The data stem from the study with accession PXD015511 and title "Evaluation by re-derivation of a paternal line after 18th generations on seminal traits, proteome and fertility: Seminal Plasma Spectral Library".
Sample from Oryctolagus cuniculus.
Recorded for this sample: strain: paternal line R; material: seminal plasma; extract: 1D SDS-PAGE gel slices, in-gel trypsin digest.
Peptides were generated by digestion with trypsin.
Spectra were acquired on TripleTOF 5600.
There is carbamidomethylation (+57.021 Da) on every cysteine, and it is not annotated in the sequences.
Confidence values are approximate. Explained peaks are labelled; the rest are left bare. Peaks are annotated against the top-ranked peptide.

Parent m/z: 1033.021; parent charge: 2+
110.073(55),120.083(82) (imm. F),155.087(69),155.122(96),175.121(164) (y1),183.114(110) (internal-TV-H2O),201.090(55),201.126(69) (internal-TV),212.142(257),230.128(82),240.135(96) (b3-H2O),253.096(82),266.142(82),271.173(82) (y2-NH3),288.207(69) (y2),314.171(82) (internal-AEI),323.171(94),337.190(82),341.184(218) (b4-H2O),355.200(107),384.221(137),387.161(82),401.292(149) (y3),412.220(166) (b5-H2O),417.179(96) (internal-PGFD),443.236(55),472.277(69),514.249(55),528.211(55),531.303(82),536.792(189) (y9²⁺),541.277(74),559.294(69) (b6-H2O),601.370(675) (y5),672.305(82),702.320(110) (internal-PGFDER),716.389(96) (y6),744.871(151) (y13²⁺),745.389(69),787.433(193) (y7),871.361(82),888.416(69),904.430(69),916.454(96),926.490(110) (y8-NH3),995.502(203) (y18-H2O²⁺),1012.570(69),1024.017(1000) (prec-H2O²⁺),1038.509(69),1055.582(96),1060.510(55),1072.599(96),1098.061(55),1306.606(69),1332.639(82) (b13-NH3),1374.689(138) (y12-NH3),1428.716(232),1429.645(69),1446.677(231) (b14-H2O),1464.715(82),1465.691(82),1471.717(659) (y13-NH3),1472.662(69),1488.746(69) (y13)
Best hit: GTVTAFPGFDERADAEILR - probable, 90%
Elemental formula: C91H141N25O30
Matched intensity: 63%
Protein match: Annexin (ANXA5, G1TED6)
Position in protein: 7-25
Species: Oryctolagus cuniculus